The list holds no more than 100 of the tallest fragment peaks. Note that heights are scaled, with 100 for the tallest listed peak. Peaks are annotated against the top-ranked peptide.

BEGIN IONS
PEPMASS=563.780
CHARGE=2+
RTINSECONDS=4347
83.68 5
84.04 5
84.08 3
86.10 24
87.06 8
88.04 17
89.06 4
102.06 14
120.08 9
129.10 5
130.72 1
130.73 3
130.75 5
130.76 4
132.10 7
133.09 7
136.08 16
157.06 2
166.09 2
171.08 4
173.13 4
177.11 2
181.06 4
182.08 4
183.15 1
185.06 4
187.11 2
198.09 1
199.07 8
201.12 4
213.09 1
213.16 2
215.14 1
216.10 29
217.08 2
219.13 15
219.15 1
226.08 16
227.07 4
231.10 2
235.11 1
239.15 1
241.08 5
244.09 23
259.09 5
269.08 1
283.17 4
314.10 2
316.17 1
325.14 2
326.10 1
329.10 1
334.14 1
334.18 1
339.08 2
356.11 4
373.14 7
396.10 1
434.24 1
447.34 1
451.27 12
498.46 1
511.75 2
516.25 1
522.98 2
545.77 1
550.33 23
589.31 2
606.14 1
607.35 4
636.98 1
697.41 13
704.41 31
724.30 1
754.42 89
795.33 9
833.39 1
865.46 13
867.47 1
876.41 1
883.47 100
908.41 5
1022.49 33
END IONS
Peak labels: 883.47 = y7 | 754.42 = y6 | 216.10 = a2 | 86.10 = immonium L/I | 244.09 = b2 | 550.33 = y4 | 136.08 = immonium Y | 226.08 = b2-18 | 102.06 = immonium E | 865.46 = y7-18 | 697.41 = y5 | 451.27 = y3 | 120.08 = immonium F | 87.06 = a1 | 373.14 = b3 | 241.08 = EE-18 internal | 259.09 = EE internal | 84.04 = immonium E-18 | 227.07 = b2-17 | 182.08 = y1 | 356.11 = b3-17 | 231.10 = EE-28 internal | 434.24 = y3-17 | 334.14 = EGF internal
Candidate: NEEGFVRLY
Certainty: confident, 99%
Other candidates: none close
PTMs: none | Molecular formula: C51H75N13O16 | Theoretical neutral mass: 1125.5455 Da | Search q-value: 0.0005 | Observed mass: 1125.545 Da | Residues whose order the peaks leave open: N1-E2, R7-L8

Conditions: Species sampled: Homo sapiens. Sample details: material: leukemic blasts; clinical group: acute myeloid leukemia; extract: MHC class I peptides. Protease digestion: not performed. Instrument used: Q Exactive HF.